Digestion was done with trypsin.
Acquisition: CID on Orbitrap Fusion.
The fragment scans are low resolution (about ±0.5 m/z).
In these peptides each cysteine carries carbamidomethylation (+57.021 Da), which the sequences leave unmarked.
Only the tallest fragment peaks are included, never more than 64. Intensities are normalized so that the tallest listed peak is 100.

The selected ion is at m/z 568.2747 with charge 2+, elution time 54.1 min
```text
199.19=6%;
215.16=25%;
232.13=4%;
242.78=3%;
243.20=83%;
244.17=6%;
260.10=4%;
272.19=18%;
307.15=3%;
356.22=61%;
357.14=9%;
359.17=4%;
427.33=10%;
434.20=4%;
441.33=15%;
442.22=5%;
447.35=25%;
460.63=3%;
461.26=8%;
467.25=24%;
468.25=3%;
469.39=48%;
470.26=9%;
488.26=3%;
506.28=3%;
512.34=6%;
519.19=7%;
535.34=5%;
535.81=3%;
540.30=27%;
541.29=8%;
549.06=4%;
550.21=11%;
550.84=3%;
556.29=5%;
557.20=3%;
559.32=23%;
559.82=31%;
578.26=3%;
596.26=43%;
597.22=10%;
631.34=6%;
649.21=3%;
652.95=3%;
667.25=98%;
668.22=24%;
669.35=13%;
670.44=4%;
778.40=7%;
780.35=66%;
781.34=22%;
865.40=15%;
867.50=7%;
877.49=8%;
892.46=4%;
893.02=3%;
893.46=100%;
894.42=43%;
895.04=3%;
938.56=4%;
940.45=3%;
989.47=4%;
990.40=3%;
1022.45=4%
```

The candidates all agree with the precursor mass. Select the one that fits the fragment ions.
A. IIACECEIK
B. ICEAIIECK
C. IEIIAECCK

Option: C; peptide: IEIIAECCK. For the b and y ions, the match counts are 4 for A, 4 for B and 14 for C.

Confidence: almost certain
What each peak is: y7 893.46, y5 667.25, b2 243.20, y6 780.35, b3 356.22, b4 469.39, y4 596.26, y7 13C 894.42, b5 540.30, a2 215.16, y7++ 447.35, y3 467.25, y5 13C 668.22, precursor-H2O++ 559.32, y6 13C 781.34, a4 441.33, y4 13C 597.22, b3 13C 357.14, b4 13C 470.26, b5 13C 541.29, y8 1022.45, b8 989.47, y2 307.15, y3 13C 468.25, y5-H2O 649.21, b8 13C 990.40, y4-H2O 578.26